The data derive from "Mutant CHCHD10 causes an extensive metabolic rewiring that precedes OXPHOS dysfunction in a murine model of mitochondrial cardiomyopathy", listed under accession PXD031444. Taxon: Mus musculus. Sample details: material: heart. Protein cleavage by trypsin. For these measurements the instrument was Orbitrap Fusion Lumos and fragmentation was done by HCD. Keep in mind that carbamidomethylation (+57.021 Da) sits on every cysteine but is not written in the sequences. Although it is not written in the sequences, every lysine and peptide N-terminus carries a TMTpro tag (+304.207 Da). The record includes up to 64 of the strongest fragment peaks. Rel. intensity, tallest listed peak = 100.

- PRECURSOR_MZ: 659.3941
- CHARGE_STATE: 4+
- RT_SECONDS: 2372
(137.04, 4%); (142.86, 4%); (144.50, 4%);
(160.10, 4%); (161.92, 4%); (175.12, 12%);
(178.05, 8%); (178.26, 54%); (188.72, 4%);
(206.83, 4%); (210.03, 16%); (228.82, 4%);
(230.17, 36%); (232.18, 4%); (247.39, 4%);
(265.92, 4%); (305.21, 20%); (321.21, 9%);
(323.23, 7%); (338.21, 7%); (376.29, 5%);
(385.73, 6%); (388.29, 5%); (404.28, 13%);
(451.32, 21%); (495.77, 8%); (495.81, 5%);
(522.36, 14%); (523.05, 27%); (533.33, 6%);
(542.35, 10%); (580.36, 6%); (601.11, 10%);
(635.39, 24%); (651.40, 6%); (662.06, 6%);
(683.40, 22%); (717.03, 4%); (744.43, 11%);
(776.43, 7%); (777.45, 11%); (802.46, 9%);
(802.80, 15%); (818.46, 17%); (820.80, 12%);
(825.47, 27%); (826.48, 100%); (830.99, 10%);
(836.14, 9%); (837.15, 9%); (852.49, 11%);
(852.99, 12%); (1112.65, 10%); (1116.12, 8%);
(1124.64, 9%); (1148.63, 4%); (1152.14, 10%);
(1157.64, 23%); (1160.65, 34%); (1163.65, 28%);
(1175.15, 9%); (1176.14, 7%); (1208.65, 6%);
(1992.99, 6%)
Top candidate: VEGLDKDGEKEAK
Probability correct: 99%
Other contenders: n/a
Error: +3.4 ppm
Bond coverage: 8 of 12
Species: Mus musculus
Measured neutral mass: 2633.547 Da
Fragment matches: 305.21 -> intact tag | 376.29 -> a1 | 404.28 -> b1 | 451.32 -> y1 | 522.36 -> y2 | 533.33 -> b2 | 542.35 -> y4++ | 635.39 -> y6++ | 651.40 -> y3 | 662.06 -> b10+++ | 683.40 -> b7++ | 744.43 -> y12+++ | 776.43 -> b9++ | 818.46 -> b5